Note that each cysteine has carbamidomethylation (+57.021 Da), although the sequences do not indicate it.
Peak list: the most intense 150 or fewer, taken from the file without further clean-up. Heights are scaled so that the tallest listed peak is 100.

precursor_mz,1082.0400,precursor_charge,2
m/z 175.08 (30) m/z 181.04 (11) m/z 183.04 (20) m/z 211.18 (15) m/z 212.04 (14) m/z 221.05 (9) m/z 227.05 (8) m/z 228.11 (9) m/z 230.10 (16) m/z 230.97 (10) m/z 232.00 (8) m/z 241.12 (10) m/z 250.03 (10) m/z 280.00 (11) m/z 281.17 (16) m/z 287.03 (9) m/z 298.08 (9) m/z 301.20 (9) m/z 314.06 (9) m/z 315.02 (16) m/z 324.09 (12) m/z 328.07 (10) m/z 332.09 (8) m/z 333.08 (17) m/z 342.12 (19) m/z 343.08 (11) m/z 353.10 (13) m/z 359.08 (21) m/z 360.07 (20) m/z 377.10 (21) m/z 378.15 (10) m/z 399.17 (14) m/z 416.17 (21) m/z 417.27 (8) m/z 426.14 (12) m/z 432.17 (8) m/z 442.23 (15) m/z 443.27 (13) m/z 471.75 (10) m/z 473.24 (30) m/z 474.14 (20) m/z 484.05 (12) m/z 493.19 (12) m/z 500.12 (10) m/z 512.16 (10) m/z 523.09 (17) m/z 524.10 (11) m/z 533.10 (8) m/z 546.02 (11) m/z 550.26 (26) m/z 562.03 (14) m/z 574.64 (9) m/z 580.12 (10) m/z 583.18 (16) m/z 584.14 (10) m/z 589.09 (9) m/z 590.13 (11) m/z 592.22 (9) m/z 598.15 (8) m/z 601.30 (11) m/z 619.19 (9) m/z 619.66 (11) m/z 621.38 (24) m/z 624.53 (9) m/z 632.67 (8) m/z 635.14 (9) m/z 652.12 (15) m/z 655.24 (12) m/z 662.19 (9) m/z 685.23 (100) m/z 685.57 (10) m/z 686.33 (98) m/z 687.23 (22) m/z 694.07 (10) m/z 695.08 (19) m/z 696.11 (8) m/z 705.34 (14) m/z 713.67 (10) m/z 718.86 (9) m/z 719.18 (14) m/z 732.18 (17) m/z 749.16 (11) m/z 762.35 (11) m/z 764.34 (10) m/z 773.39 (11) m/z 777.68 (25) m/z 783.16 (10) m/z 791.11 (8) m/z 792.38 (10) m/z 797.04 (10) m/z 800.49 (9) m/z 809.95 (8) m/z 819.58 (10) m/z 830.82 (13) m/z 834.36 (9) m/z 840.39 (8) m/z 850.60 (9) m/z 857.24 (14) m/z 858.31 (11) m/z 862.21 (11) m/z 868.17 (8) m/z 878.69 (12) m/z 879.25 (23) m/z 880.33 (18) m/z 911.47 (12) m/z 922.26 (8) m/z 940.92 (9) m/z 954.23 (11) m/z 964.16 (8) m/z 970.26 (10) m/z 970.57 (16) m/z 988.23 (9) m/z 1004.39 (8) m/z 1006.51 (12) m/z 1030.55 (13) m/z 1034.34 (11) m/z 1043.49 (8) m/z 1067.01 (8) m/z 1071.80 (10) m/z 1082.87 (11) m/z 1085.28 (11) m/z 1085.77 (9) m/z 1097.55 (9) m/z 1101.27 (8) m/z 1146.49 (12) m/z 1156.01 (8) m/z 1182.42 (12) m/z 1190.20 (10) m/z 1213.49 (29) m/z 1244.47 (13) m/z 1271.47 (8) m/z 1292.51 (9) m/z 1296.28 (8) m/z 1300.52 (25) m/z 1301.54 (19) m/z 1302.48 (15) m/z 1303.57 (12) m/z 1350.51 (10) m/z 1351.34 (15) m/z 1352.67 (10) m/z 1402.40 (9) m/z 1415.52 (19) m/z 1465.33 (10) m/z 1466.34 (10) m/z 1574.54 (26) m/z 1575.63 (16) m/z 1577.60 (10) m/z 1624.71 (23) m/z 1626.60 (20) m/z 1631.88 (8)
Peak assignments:
175.08 y1 +R
473.24 y4 +NAL
685.23 y6 +PD
857.24 y8 +GD
1300.52 y13
230.10 b2 +QT
377.10 b3 +F
342.12 y3-NH3
840.39 y8-NH3
523.09 b4-NH3
619.19 b5-H2O
512.16 a4
359.08 b3-H2O or y3
1301.54 y13 isotope
Sequence: QTFYPLLGGTVEGDPDNALR
Reliability: 99%
Mods: none
Molecular formula: C96H147N25O32
Calculated monoisotopic mass: 2162.0644 Da
Mass error: +0.5 ppm
Share of listed intensity explained: 16%
Bonds covered: 7 of 19
From protein: glycerophosphodiester phosphodiesterase (Tery_2777, Q110W5)
Residues whose order the peaks leave open: Q1-T2, Y4-L7, G8-E12, G13-D14, P15-D16, N17-L19

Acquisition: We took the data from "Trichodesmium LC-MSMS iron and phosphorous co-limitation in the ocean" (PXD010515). Material from Trichodesmium erythraeum IMS101 was analysed. Recorded for this sample: strain: IMS101. Cleaved with trypsin. Which instrument? Orbitrap Fusion. Expect fragment mass errors of up to 0.5 m/z.